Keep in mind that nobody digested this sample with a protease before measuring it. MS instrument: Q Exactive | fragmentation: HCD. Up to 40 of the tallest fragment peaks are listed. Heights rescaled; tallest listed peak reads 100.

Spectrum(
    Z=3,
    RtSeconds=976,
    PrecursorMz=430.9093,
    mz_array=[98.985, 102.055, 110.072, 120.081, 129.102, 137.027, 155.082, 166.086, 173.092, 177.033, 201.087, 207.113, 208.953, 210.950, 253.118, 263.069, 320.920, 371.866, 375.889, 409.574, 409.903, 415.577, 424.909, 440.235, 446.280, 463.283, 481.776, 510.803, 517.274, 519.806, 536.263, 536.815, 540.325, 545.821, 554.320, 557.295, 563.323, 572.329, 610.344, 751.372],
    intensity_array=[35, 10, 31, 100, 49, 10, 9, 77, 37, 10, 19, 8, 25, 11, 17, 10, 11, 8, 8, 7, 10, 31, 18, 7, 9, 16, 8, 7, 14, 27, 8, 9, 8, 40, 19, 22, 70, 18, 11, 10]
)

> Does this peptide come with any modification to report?
Modifications to report: none.

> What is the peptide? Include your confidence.
AEKKRPKAESF (confident)

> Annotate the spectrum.
- 102.06: immonium E
- 120.08: immonium F
- 166.09: y(1)
- 173.09: a(2)
- 201.09: b(2)
- 253.12: y(2)
- 424.91: precursor-H2O 3+
- 446.28: b(8)-H2O 2+
- 481.78: y(8) 2+
- 510.80: b(9)-H2O 2+
- 519.81: b(9) 2+
- 536.82: y(9)-H2O 2+
- 545.82: y(9) 2+
- 554.32: b(10)-H2O 2+
- 563.32: b(10) 2+
- 610.34: y(10) 2+

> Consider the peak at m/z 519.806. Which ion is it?
It is b(9) 2+ at m/z 519.806: the first 9 residues (AEKKRPKAE), charge 2+.